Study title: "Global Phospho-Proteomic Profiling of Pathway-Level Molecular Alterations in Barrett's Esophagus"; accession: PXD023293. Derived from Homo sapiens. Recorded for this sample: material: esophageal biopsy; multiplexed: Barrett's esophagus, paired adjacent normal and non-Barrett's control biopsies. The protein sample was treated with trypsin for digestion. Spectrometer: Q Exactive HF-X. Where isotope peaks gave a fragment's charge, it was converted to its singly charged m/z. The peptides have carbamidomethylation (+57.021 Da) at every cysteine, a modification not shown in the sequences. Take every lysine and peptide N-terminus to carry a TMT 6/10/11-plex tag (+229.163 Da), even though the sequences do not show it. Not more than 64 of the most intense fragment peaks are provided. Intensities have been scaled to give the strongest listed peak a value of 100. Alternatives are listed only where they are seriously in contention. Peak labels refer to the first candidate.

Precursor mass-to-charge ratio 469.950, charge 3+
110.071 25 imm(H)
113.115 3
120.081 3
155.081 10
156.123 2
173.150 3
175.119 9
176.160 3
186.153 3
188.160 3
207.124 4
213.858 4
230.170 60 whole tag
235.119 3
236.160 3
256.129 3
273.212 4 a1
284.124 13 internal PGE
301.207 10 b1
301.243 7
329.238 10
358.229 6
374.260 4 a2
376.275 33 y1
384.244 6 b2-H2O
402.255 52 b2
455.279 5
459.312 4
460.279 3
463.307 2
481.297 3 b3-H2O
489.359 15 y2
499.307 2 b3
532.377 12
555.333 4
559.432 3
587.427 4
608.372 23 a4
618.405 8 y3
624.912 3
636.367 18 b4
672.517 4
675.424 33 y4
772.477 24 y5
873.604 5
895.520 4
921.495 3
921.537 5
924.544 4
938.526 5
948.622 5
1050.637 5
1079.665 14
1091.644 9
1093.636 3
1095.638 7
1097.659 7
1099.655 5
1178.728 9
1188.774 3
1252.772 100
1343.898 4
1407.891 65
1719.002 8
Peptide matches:
#1 ATPHPGELK, probability 99%
PTMs: only the fixed ones
Molecular formula: C58[13C]8H108N14[15N]2O17
Calculated monoisotopic mass: 1406.8287 Da
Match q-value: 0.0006
Neutral mass: 1406.828 Da
Order taken from the database: none